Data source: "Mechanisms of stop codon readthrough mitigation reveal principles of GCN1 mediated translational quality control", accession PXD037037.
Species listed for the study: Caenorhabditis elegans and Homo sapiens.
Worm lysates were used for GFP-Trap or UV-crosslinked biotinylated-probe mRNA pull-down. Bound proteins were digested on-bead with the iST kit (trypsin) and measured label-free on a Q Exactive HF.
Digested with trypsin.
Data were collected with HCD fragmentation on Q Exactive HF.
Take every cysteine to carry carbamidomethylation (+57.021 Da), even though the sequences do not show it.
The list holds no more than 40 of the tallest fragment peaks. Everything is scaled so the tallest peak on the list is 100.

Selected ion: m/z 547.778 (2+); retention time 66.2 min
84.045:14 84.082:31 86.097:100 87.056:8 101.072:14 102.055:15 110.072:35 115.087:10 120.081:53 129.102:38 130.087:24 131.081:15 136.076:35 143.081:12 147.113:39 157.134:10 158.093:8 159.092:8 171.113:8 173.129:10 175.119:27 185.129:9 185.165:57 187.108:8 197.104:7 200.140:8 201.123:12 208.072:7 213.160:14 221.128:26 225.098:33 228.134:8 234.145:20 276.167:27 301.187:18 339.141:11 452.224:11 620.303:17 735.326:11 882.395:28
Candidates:
1. LVFDTQDTR | secure, 99%
Modified residues: none; Monoisotopic mass: 1093.5404 Da; Matched intensity: 44%; Measured neutral mass: 1093.541 Da; Order not fixed by the main ion series: L1-V2, T5-D7
Labelled peaks: 84.05 [imm(Q-NH3)], 86.10 [imm(L/I)], 101.07 [imm(Q)], 120.08 [imm(F)], 158.09 [y1-NH3], 175.12 [y1], 185.17 [a2], 213.16 [b2], 276.17 [y2], 620.30 [y5], 735.33 [y6], 882.40 [y7]